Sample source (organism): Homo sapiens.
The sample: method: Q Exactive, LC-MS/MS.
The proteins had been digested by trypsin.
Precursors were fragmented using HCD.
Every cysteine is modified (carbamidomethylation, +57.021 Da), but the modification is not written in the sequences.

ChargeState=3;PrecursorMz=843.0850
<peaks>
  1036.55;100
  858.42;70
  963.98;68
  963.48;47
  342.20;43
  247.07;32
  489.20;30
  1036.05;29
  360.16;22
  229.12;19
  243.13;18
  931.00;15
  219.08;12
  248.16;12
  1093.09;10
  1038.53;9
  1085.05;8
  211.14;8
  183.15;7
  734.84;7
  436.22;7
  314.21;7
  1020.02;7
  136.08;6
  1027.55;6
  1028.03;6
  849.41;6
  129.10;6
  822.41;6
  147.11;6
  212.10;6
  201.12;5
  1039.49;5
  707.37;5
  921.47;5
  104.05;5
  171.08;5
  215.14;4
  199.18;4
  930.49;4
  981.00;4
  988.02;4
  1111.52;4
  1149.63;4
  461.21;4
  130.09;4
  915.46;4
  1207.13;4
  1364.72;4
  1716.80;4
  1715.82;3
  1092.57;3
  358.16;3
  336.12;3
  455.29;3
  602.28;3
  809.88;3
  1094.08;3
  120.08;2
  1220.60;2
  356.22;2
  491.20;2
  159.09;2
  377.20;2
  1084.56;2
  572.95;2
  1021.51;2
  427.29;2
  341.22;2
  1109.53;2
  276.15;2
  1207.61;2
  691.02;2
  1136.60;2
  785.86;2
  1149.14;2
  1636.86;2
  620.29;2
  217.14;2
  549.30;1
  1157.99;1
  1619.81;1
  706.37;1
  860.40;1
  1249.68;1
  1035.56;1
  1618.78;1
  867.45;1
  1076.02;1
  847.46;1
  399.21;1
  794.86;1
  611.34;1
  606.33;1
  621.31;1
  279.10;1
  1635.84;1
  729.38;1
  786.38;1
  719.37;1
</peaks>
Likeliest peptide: DMIEIPLPPWQERTDESIETK - 0.99
Chemical formula: C111H175N27O38S; Share of listed intensity explained: 43%; Protein: Succinate dehydrogenase assembly factor 2, mitochondrial (SDHAF2, Q9NX18); Residues: 46-66; Taxon: Homo sapiens; Observed mass: 2526.233 Da; Residues whose order the peaks leave open: D1-M2, P6-L7, P9-D15, E16-I18
Annotation: 104.05 -> Imm-M | 129.10 -> y1-18 | 130.09 -> y1-17 | 147.11 -> y1 | 159.09 -> Imm-W | 219.08 -> a2 | 247.07 -> b2 | 248.16 -> y2 | 356.22 -> int. IEI | 360.16 -> b3 | 377.20 -> y3 | 461.21 -> a4 | 489.20 -> b4 | 602.28 -> b5 | 706.37 -> y6 | 809.88 -> y13^2 | 849.41 -> y14-18^2 | 858.42 -> y14^2 | 963.48 -> y16^2 | 963.98 -> y16^2 isotope | 1020.02 -> y17^2 | 1076.02 -> b18^2 | 1084.56 -> y18^2 | 1618.78 -> y13 | 1715.82 -> y14